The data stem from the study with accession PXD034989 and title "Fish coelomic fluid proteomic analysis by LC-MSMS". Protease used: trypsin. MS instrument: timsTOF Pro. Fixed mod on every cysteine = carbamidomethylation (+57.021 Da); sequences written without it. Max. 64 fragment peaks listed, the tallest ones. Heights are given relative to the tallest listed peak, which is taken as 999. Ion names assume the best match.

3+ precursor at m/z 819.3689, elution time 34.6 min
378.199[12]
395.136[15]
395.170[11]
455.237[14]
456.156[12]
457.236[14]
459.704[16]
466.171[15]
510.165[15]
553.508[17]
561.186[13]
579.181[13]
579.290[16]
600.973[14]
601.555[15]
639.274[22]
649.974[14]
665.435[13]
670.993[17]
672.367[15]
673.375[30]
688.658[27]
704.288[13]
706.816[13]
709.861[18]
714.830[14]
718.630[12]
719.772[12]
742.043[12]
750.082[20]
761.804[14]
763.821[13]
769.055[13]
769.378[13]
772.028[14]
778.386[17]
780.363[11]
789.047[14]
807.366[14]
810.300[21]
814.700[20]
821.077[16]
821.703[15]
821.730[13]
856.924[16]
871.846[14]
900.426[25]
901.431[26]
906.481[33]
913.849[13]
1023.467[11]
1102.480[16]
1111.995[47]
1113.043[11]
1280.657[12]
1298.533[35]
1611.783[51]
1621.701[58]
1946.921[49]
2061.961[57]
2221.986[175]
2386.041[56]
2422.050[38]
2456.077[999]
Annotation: 395.136: b3; 510.165: b4; 672.367: y6; 769.378: y13-NH3++; 856.924: y15++; 900.426: y16++; 906.481: y8; 1102.480: y19-H2O++; 1611.783: y14; 1946.921: y17; 2061.961: y18; 2221.986: y19; 2456.077: prec
Candidate peptides: {"AYCDFSTGHTCIHPHPESIAR": "90%"}
Modified residues: only the fixed ones | Explained intensity: 61% | Cleavages seen: 8 of 20 | Measured neutral mass: 2455.085 Da | Order not fixed by the main ion series: A1-Y2, G8-H13, P14-H15, P16-R21